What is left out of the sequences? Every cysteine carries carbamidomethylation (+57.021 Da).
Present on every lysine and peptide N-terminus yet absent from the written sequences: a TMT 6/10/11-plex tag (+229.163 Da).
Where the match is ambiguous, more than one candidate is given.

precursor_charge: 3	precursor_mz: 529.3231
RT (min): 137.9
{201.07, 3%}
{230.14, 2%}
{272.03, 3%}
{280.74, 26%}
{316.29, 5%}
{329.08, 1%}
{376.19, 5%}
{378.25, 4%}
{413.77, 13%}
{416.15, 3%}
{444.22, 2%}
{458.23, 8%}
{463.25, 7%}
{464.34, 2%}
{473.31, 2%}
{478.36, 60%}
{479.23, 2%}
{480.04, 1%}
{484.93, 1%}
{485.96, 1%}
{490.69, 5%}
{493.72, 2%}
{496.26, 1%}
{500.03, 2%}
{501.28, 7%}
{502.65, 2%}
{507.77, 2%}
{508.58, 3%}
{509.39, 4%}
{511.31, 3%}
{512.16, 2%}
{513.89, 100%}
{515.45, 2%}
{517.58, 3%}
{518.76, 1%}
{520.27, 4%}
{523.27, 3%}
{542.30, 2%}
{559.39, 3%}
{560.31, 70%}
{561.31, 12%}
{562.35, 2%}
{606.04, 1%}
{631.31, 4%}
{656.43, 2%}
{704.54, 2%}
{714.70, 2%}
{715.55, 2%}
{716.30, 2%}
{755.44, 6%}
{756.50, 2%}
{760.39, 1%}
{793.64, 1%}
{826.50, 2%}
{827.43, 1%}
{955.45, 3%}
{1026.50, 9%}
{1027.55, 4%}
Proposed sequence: AELLVAEAPSK
Chance of being right: 0.99
Close rivals: nothing close
Modifications: only the fixed ones | Elemental formula: C66[13C]8H126N14[15N]2O21 | Theoretical neutral mass: 1584.9493 Da | Cleavages seen: 7 of 10 | Protein's organism: Mus musculus | Precursor neutral mass: 1584.947 Da | Residues whose order the peaks leave open: A1-L4
Assignments: 513.89 b8++, 560.31 y3, 478.36 b7++, 280.74 y3++, 413.77 b6++, 561.31 y3 isotope, 1026.50 b8, 463.25 y2, 755.44 b5, 376.19 y1, 316.29 y4++, 378.25 b5++, 1027.55 b8 isotope, 631.31 y4, 523.27 precursor-H2O+++, 416.15 y6++, 955.45 b7, 826.50 b6, 656.43 b4, 756.50 b5 isotope, 464.34 y2 isotope, 827.43 b6 isotope, 760.39 y5

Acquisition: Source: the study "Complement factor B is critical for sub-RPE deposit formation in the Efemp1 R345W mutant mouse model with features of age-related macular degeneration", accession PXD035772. Derived from Mus musculus. Peptides were generated by digestion with trypsin. Which instrument and fragmentation? Orbitrap Fusion Lumos and CID. Fragments were measured at unit resolution, so match them within 0.5 m/z.